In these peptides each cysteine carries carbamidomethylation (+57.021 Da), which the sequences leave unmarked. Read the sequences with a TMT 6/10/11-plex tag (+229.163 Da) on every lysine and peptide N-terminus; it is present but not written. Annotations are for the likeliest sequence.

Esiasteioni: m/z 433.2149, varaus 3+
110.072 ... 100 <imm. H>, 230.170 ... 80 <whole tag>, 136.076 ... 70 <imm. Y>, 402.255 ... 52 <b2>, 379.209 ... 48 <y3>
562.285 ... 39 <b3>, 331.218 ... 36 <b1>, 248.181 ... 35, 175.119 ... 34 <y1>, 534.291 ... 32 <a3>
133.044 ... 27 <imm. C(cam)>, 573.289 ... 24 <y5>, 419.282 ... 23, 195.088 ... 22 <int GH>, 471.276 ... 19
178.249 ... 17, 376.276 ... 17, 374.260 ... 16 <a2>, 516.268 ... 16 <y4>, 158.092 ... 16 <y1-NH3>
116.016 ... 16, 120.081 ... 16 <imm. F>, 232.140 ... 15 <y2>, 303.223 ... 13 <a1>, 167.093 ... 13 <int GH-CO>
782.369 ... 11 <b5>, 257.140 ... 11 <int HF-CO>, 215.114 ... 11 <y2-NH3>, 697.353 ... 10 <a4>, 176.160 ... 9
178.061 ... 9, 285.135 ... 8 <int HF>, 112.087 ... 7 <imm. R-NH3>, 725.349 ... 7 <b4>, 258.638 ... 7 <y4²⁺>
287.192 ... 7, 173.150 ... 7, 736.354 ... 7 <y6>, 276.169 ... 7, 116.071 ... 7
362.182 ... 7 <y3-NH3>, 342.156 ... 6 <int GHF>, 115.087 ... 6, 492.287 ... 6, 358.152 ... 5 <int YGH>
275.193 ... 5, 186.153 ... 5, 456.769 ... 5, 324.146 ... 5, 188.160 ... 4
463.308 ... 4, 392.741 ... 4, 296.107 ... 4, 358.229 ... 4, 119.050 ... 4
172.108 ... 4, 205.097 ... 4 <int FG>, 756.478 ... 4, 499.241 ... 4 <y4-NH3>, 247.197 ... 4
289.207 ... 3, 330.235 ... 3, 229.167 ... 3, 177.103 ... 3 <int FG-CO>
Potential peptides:
1. TACYGHFGR (99%)
Modifications: only the fixed ones; Elemental formula: C54[13C]4H85N16[15N]O15S; Mass error: -0.6 ppm; Cleavages seen: 8 of 8; Protein: S-adenosylmethionine synthase isoform type-1 (MAT1A, Q00266); Residues: 374-382; Observed mass: 1296.623 Da; Order not fixed by the main ion series: none

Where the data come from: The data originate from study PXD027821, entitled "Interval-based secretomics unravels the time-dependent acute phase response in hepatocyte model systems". Derived from Homo sapiens. The study measures time-resolved protein secretion of the hepatocyte cell lines HepG2 and HepaRG after acute-phase stimulation with IL1b or IL6, using short serum-free collection windows over several days. It also tests ADAM and matrix metalloprotease inhibitors, such as TAPI-0, for their effect on cell surface shedding. Samples were multiplexed with TMT labels. Sample conditions: material: secretome (cell culture supernatant). The peptides come from proteins digested with trypsin. Which instrument? Q Exactive.